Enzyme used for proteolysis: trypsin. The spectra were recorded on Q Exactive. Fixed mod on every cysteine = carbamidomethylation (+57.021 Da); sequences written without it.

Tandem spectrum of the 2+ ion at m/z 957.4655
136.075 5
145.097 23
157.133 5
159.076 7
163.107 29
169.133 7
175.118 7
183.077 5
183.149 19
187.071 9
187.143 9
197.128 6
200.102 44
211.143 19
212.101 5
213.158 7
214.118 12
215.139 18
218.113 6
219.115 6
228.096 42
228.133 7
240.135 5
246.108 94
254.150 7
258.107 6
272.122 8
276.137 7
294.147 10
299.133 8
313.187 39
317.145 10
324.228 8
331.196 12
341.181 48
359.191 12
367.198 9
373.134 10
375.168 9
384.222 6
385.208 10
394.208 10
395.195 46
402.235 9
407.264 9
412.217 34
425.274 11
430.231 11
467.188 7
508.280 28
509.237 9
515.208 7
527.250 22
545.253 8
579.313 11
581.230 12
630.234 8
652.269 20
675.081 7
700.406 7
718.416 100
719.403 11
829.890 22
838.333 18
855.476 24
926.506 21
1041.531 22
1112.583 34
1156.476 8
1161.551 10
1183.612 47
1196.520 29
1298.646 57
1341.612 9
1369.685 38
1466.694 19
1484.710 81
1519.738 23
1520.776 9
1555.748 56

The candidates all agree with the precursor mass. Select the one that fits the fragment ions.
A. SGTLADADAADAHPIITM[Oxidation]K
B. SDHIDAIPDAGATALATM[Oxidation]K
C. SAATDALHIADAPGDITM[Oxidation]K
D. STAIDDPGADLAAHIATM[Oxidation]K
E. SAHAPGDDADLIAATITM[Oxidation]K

Result: A, SGTLADADAADAHPIITM[Oxidation]K.

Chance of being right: 0.99
Annotated peaks: 294.15 -> y2, 395.20 -> y3, 508.28 -> y4, 718.42 -> y6, 855.48 -> y7, 926.51 -> y8, 1041.53 -> y9, 1112.58 -> y10, 1183.61 -> y11, 1298.65 -> y12, 1369.69 -> y13, 1484.71 -> y14, 1555.75 -> y15, 246.11 -> b3, 359.19 -> b4, 430.23 -> b5, 545.25 -> b6, 1196.52 -> b13, 1519.74 -> b16, 276.14 -> y2-H2O, 700.41 -> y6-H2O, 1466.69 -> y14-H2O, 228.10 -> b3-H2O, 341.18 -> b4-H2O, 412.22 -> b5-H2O, 527.25 -> b6-H2O, 218.11 -> a3, 331.20 -> a4, 402.24 -> a5, 159.08 -> int(GT), 183.15 -> int(PI-CO), 187.07 -> int(AD), 187.14 -> int(TL-CO), 197.13 -> int(TL-H2O), 211.14 -> int(PI), 215.14 -> int(TL), 258.11 -> int(ADA), 324.23 -> int(PII), 373.13 -> int(ADAD), 425.27 -> int(PIIT)